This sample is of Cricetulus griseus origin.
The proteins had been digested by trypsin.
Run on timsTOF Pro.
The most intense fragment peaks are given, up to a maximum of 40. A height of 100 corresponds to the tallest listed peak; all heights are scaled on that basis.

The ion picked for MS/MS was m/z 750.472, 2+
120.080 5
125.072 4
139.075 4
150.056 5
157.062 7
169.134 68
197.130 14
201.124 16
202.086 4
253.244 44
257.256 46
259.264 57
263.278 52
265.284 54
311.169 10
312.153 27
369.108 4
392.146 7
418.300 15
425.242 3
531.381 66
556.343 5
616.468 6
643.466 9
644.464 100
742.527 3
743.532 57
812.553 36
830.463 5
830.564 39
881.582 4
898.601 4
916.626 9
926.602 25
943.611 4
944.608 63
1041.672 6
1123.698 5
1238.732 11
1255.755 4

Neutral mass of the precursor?
1498.929 Da. Working: subtract the proton mass 1.00728 from the m/z, then multiply by 2.

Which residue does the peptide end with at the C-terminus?
The residue is leucine or isoleucine (L/I).

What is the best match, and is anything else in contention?
(tmtpro)-LLIVSNPVDIL
Confidence: 0.98

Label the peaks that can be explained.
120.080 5 unassigned
125.072 4 unassigned
139.075 4 unassigned
150.056 5 unassigned
157.062 7 unassigned
169.134 68 int. PV-CO
197.130 14 int. PV
201.124 16 unassigned
202.086 4 unassigned
253.244 44 unassigned
257.256 46 unassigned
259.264 57 unassigned
263.278 52 unassigned
265.284 54 unassigned
311.169 10 int. NPV
312.153 27 int. PVD
369.108 4 unassigned
392.146 7 unassigned
418.300 15 b1
425.242 3 unassigned
531.381 66 b2
556.343 5 unassigned
616.468 6 a3
643.466 9 unassigned
644.464 100 b3
742.527 3 unassigned
743.532 57 b4
812.553 36 b5-H2O
830.463 5 unassigned
830.564 39 b5
881.582 4 unassigned
898.601 4 unassigned
916.626 9 unassigned
926.602 25 b6-H2O
943.611 4 unassigned
944.608 63 b6
1041.672 6 unassigned
1123.698 5 b8-NH3
1238.732 11 b9-NH3
1255.755 4 b9

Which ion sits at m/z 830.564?
The ion observed at m/z 830.564 is b5. It represents the first 5 residues (LLIVS), charge 1+.

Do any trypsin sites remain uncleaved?
The peptide contains none.

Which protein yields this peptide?
L-lactate dehydrogenase (I79_017480, G3I255), residues 162 to 172; number of other genes with the same peptide: 6.

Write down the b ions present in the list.
b1, b2, b3, b4, b5, b6 and b9.